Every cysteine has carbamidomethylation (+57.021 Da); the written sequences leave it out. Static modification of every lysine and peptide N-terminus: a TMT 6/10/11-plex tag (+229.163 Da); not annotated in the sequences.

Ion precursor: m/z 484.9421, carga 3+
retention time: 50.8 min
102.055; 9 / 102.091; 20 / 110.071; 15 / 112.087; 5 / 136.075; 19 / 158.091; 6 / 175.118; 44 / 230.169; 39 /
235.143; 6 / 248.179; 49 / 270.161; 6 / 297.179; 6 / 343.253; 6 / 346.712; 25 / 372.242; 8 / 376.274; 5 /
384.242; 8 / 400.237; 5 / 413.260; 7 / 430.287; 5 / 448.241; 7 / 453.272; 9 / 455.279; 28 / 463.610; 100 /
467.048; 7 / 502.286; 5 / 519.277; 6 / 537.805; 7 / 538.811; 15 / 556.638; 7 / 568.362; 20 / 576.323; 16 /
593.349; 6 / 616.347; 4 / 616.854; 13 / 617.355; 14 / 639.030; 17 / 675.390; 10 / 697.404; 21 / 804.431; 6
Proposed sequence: M[Oxidation]AALEVYVRR, very high
PTMs: oxidation on M1
Monoisotopic mass: 1451.8122 Da
Precursor mass error: -5.3 ppm
Intensity explained: 67%
Species: Mus musculus
Identified fragments:
102.055	Imm-E
112.087	Imm-R-NH3
136.075	Imm-Y
158.091	y1-NH3
175.118	y1
230.169	intact tag
297.179	y4^2
346.712	y5^2
384.242	b2-CH4SO
413.260	y3-NH3
430.287	y3
448.241	b2
455.279	b3-CH4SO
463.610	precursor-CH4SO^3
519.277	b3
538.811	y9^2
568.362	b4-CH4SO
576.323	y4-NH3
593.349	y4
675.390	y5-NH3
697.404	b5-CH4SO
804.431	y6-NH3

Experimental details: Sampled organism(s): Mus musculus. Conditions of this sample: material: CD4+ T cell blasts; extract: streptavidin affinity purification; mixed: p110δ-AviTag vs control pull-down, unstimulated vs TCR-stimulated. The proteins were cleaved with trypsin. The instrument was Q Exactive Plus, and the fragmentation method was HCD.